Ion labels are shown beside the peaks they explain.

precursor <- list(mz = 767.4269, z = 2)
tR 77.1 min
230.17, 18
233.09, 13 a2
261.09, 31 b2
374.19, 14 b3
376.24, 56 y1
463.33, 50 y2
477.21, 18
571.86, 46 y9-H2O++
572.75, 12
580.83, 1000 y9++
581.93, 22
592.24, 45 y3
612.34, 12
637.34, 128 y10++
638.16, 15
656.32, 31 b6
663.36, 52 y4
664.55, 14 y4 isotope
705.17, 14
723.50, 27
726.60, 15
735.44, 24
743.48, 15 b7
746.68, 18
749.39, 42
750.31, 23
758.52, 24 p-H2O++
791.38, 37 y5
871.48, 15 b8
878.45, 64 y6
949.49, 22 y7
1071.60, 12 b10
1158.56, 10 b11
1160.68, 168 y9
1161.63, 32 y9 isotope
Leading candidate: FLIPNASQAESK[+229.1629] (99%)
Mods: a TMT 6/10/11-plex tag on K12 | Monoisotopic mass: 1532.8401 Da | Mass error: -0.6 ppm | Explained intensity: 88% | Cleavages seen: 9 of 11 | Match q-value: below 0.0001 | Taxon: Homo sapiens | Precursor neutral mass: 1532.839 Da | Order taken from the database: F1-L2, P4-N5

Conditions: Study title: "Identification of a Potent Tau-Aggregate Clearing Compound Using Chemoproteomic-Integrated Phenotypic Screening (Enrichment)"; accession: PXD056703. Sample species: Homo sapiens. Sample conditions: strain: SH-SY5Y; material: cell lysate; extract: streptavidin enrichment of probe-labelled proteins. The peptides come from proteins digested with trypsin. Instrument = Orbitrap Fusion Lumos; fragmentation = CID. Fragments were measured at unit resolution, so match them within 0.5 m/z.